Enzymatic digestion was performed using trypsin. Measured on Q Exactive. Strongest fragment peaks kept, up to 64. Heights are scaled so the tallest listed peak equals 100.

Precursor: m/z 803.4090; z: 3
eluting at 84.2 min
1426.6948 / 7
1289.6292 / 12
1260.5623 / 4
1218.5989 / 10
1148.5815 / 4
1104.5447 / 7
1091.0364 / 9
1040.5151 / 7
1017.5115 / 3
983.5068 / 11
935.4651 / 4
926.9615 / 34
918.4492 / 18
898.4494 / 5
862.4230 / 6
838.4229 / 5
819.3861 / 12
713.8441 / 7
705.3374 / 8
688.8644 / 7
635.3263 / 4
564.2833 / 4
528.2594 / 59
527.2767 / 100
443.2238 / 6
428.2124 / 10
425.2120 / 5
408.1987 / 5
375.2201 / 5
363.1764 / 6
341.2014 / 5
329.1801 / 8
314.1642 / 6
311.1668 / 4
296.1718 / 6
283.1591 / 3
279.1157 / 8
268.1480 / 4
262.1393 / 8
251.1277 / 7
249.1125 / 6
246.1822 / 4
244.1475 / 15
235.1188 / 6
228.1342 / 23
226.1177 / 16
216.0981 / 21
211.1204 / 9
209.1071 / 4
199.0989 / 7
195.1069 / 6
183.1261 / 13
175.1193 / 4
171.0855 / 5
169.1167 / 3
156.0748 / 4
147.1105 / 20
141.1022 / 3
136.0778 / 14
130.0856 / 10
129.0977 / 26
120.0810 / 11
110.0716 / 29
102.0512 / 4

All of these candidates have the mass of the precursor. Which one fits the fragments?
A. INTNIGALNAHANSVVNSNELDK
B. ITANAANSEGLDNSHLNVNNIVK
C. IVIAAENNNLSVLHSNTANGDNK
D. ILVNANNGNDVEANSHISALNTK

A

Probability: 0.99
Fragment ions: y1 147.1105, y2 262.1393, y3 375.2201, y6 705.3374, y7 819.3861, y8 918.4492, y9 1017.5115, y10 1104.5447, y11 1218.5989, y12 1289.6292, y13 1426.6948, y13(2+) 713.8441, y17(2+) 898.4494, y18(2+) 926.9615, y19(2+) 983.5068, y20(2+) 1040.5151, y21(2+) 1091.0364, b2 228.1342, b3 329.1801, b4 443.2238, y1-NH3 130.0856, b3-H2O 311.1668, b4-H2O 425.2120, imm(H) 110.0716